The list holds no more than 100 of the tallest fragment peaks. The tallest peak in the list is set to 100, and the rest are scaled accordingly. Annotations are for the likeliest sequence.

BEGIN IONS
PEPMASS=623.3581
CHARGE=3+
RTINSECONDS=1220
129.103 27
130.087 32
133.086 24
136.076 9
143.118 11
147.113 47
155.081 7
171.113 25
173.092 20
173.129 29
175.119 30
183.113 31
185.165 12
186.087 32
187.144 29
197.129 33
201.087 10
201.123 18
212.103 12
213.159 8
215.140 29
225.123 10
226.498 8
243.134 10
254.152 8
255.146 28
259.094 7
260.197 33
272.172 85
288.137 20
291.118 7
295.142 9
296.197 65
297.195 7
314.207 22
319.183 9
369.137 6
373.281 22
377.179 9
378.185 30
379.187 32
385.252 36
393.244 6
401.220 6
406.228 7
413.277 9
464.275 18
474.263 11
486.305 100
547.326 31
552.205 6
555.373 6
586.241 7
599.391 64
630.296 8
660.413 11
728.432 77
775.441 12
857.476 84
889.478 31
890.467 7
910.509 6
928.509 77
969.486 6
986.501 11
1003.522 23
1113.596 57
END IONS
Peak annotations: y1 +R at 175.119, y2 +P at 272.172, y3 +L at 385.252, y4 +T at 486.305, y5 +L at 599.391, y6 +E at 728.432, y7 +E at 857.476, y8 +A at 928.509, y10 +GQ at 1113.596, b2 +VT at 201.123, b3 +L at 314.207, b4 +V at 413.277, y2-NH3 at 255.146, y8-H2O at 910.509, b2-H2O at 183.113, b3-H2O at 296.197, a2 at 173.129, int. VA-CO at 143.118, int. AT-H2O at 155.081, int. VA at 171.113, int. AT at 173.092, int. LV-CO at 185.165, int. GQ at 186.087, int. TL-CO at 187.144, int. TL-H2O at 197.129, int. AE at 201.087, int. LV at 213.159, int. TL at 215.140, int. EL-H2O at 225.123, int. EL at 243.134, int. EE at 259.094
Best match: VTLVATGIGQAEELTLPR
How sure: highly likely, 90%
Modified residues: none
Formula: C82H142N22O27
Precursor mass error: +5.9 ppm
Observed mass: 1867.052 Da

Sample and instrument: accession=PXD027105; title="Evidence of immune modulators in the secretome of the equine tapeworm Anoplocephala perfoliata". Adult equine tapeworms were maintained in vitro and their secretome was fractionated by size exclusion chromatography into extracellular vesicles (EVs) and EV-depleted excretory-secretory products (ESP). Proteomics profiled whole EVs, trypsin-shaved EV surface proteins and EV-depleted ESP to identify putative immune modulators, searched against a new de novo transcriptome. The sample: organism: Anoplocephala perfoliata; material: excretory-secretory products (culture supernatant of adult worms); medium: supplemented DMEM; time: 5 h in vitro maintenance. Cleaved with trypsin. The measurements were made on Q Exactive HF.